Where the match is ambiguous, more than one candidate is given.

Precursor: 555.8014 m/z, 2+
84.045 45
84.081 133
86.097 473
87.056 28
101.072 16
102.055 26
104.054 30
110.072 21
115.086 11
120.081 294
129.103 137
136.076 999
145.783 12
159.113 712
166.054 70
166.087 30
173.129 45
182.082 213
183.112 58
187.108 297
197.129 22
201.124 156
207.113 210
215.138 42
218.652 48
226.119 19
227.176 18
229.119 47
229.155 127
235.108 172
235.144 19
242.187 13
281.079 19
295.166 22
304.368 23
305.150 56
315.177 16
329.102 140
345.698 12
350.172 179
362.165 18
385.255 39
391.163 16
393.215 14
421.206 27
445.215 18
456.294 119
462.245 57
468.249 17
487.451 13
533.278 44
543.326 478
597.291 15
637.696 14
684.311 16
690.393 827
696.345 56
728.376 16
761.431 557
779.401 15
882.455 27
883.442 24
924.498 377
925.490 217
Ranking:
1) SVYAFSARPL (prob. 99%)
Mods: none
Theoretical neutral mass: 1109.5869 Da
Precursor mass error: +1.2 ppm
Matched intensity: 75%
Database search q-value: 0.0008
Precursor neutral mass: 1109.588 Da
Stretches of unproven order: S1-V2, P9-L10
Annotated peaks:
* 86.10 = Imm-L/I
* 120.08 = Imm-F
* 136.08 = Imm-Y
* 159.11 = a2
* 187.11 = b2
* 207.11 = YA-CO internal
* 229.16 = y2
* 235.11 = YA internal
* 315.18 = SAR internal
* 345.70 = y6++
* 350.17 = b3
* 385.26 = y3
* 393.22 = a4
* 421.21 = b4
* 456.29 = y4
* 462.25 = FSAR internal
* 543.33 = y5
* 690.39 = y6
* 761.43 = y7
* 882.46 = b8
* 924.50 = y8

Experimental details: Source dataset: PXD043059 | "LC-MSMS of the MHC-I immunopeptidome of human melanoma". Organism(s): Homo sapiens. Conditions of this sample: extract: MHC class I immunoprecipitated peptides. No protease step here; the peptides were measured undigested. Run on orbitrap.